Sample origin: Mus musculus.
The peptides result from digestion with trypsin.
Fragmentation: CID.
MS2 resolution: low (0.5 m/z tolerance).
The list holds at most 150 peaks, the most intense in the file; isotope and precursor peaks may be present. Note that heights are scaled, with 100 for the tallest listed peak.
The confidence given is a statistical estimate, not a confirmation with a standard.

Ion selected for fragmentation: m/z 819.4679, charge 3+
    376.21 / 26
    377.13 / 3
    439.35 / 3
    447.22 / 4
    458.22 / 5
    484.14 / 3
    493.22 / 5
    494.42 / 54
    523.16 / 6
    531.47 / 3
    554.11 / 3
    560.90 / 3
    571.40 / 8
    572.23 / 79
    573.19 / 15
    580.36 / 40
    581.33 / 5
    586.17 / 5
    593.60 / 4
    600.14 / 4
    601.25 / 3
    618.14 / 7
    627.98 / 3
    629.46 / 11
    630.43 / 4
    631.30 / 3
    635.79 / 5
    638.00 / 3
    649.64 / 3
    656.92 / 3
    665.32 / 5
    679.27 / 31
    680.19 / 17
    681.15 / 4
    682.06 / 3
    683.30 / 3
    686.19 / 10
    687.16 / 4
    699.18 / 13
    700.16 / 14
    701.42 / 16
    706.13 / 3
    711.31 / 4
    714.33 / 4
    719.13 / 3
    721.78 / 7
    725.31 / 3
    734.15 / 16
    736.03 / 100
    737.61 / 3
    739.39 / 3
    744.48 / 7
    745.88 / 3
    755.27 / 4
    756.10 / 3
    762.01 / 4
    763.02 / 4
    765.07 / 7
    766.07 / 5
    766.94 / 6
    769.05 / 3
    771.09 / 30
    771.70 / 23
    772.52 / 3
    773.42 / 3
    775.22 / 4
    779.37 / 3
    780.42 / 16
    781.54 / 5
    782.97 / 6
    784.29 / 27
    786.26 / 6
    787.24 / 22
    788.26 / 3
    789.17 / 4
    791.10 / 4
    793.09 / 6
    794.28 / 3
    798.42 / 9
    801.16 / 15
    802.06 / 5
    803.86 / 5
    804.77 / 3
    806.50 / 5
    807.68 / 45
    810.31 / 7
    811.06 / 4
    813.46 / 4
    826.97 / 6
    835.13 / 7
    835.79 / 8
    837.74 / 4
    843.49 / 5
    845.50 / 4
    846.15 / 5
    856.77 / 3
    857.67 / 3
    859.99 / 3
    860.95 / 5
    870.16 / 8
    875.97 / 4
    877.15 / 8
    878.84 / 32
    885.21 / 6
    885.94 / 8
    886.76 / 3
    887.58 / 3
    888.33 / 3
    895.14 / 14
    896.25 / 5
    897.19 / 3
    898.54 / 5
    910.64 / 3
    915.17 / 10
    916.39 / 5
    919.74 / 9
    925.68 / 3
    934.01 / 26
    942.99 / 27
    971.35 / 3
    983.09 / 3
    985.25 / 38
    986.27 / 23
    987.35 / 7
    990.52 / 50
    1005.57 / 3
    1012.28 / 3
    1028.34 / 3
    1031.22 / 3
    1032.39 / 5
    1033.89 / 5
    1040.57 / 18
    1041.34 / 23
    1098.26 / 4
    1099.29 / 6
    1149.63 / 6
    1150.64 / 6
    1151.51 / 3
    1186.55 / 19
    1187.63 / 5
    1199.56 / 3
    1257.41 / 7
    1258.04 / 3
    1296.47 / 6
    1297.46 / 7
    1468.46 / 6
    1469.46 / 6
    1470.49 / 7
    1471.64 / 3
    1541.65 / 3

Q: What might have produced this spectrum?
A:
1. (tmt)-DLQLSGFPVAGNLQSQPVK(tmt), probability 0.99

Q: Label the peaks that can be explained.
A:
ion	m/z
y3	572.23
b7	990.52
y13++	807.68
b15++	878.84
b13++	771.09
b16++	942.99
y1	376.21
b16-H2O++	934.01
b18++	1041.34
y5	787.24
b9	1186.55
y12++	734.15
y3 isotope	573.19
y4	700.16
b4	699.18
b10++	629.46
y6	915.17
y13-H2O++	798.42
b5	786.26
b3	586.17
b9 isotope	1187.63
b6	843.49
y5 isotope	788.26
y9	1199.56
y1 isotope	377.13

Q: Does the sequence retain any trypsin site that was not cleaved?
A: Missed sites: 0.